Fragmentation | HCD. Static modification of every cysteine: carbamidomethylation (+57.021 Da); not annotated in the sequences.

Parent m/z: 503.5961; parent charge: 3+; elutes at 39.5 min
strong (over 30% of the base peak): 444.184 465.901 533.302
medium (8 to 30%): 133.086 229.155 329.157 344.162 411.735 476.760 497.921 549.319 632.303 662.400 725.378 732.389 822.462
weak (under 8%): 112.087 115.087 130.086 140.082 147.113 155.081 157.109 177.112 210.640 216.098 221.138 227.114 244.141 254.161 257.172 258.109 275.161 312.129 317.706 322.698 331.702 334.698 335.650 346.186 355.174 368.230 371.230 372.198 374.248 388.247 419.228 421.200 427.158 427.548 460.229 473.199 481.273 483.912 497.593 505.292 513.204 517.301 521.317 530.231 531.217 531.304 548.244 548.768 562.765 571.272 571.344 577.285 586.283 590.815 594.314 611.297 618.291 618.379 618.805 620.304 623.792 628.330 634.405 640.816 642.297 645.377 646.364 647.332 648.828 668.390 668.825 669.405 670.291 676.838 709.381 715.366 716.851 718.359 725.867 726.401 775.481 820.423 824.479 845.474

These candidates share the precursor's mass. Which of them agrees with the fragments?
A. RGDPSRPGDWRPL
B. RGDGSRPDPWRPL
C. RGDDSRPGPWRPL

C - RGDDSRPGPWRPL. Count the b and y ions that match: 8 for A, 10 for B and 15 for C.

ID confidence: 99%
Fragment matches:
- 112.09: imm(R-NH3)
- 155.08: int. PG
- 229.16: y2
- 244.14: int. SR
- 312.13: b3-NH3
- 329.16: b3
- 334.70: y5^2
- 335.65: b6-NH3^2
- 344.16: b6^2
- 368.23: y3-NH3
- 411.74: y7^2
- 421.20: b8^2
- 427.16: b4-NH3
- 444.18: b4
- 481.27: y8-NH3^2
- 497.59: precursor-H2O^3
- 497.92: precursor-NH3^3
- 513.20: b5-H2O
- 531.22: b5
- 533.30: y9^2
- 562.77: b10^2
- 590.82: y10^2
- 594.31: int. PGPWR
- 632.30: b11-NH3^2
- 640.82: b11^2
- 668.39: y5
- 670.29: b6-NH3
- 676.84: y12^2
- 822.46: y7
Probable second peptide in the scan: PRPPTLLSQEQIK/3 at m/z 502.96, with y1 147.11, b2 254.16, y4 517.30, b6 662.40, y6 732.39, b7 775.48, y7 845.47